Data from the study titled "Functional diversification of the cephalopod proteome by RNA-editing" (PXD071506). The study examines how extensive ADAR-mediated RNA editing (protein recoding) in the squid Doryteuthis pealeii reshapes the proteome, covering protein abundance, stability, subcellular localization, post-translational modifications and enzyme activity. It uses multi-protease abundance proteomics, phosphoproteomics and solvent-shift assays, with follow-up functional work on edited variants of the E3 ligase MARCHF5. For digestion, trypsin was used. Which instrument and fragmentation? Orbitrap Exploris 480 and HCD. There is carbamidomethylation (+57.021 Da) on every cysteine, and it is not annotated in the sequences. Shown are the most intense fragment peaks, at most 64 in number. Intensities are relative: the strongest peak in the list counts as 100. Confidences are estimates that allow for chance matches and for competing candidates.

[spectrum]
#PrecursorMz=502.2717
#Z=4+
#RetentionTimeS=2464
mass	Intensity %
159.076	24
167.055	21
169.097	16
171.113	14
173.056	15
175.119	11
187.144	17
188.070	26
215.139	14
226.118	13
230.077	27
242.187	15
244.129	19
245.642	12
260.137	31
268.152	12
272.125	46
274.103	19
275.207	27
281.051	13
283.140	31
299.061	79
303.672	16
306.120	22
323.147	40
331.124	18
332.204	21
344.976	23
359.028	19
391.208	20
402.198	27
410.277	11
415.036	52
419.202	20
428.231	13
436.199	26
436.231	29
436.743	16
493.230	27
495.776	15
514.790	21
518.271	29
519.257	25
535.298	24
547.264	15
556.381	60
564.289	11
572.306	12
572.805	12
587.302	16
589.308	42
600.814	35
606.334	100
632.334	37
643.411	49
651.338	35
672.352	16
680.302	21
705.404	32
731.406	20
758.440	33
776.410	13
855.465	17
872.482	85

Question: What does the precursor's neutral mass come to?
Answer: That works out to 2005.058 Da: (m/z − 1.00728) × 4.

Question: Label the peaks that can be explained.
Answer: y2 +KK 275.207; y5 +PAL 556.381; y6 +S 643.411; y7 +D 758.440; y8 +N 872.482; y8^2 436.743; y10^2 +GV 514.790; y11^2 +D 572.306; y12^2 +G 600.814; y13^2 +T 651.338; b3 +QGH 323.147; b4 +I 436.231; b5 +V 535.298; b5^2 268.152; b6 +A 606.334; b6^2 303.672; b7 +V 705.404; y8-NH3^2 428.231; b3-NH3 306.120; b4-NH3 419.202; b6-NH3 589.308; int TG 159.076; int PA 169.097; int VA 171.113; int GD 173.056; int ND 230.077; int LK 242.187; int DGV 272.125; int TGD 274.103; int TGDG 331.124; int PALK 410.277; y11^2 13C 572.805

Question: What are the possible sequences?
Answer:
* QGHIVAVTGDGVNDSPALKK, 0.99

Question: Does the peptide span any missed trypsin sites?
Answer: 1 in total, after K19.

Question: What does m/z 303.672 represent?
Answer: m/z 303.672 is due to b6^2, that is, the first 6 residues (QGHIVA), charge 2+.

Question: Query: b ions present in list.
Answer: b3, b4, b5, b6 and b7.